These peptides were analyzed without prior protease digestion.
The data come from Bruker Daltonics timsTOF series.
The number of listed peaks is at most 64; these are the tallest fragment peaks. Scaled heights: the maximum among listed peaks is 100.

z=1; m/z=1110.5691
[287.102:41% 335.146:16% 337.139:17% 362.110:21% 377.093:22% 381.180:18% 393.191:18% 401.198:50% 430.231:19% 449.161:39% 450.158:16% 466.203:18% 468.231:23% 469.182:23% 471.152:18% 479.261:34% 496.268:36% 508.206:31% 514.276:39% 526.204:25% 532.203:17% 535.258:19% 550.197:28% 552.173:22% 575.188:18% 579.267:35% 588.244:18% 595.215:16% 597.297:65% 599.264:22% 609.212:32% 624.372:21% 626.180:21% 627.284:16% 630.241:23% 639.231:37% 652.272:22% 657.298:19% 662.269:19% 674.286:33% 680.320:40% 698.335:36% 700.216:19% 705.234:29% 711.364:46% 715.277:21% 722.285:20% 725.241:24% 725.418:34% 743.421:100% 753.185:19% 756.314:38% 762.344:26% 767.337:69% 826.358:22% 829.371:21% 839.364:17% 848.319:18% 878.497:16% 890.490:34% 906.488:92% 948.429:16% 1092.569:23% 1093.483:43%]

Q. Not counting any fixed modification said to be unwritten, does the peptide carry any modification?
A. No, there is none to report.

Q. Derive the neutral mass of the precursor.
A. 1109.562 Da [(m/z − 1.00728) × 1].

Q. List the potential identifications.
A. AEVTLKTYW (99%)

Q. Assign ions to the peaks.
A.
401.198: b4
496.268: b5-H2O
514.276: b5
597.297: y4
725.418: b7-H2O
743.421: b7
878.497: a8
906.488: b8
1092.569: p-H2O

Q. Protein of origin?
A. Phenylalanine--tRNA ligase alpha subunit (FARSA, Q9Y285), residues 166 to 174.

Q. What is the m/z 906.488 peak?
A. m/z 906.488 is due to b8, that is, the first 8 residues (AEVTLKTY), charge 1+.

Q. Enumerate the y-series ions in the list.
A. y4.

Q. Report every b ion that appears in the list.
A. b4, b5, b7 and b8.